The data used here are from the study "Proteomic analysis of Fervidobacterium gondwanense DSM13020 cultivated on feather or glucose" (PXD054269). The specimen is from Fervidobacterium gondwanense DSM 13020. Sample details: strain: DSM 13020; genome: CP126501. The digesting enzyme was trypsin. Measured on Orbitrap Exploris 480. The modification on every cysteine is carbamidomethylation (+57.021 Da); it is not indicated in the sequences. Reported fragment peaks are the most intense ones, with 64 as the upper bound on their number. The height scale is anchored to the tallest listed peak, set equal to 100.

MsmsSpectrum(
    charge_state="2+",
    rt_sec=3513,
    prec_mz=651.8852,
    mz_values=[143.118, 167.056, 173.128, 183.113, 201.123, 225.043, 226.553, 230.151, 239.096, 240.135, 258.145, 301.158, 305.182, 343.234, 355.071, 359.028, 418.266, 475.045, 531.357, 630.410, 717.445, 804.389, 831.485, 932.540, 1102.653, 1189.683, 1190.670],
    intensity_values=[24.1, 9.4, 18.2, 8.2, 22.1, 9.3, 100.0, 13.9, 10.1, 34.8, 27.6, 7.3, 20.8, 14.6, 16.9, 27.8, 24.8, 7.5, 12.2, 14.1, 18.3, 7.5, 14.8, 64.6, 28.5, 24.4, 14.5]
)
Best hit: ISGITNSVILGTK - 99%
Modifications: none | Formula: C57H103N15O19 | Theoretical neutral mass: 1301.7555 Da | Mass error: +0.3 ppm | Matched intensity: 58% | Cleavages seen: 10 of 12 | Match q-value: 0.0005 | Organism: Fervidobacterium gondwanense | Observed mass: 1301.756 Da
Peak assignments: 173.128 (a2) | 183.113 (b2-H2O) | 201.123 (b2) | 230.151 (a3) | 240.135 (b3-H2O) | 258.145 (b3) | 305.182 (y3) | 418.266 (y4) | 531.357 (y5) | 630.410 (y6) | 717.445 (y7) | 831.485 (y8) | 932.540 (y9) | 1102.653 (y11) | 1189.683 (y12)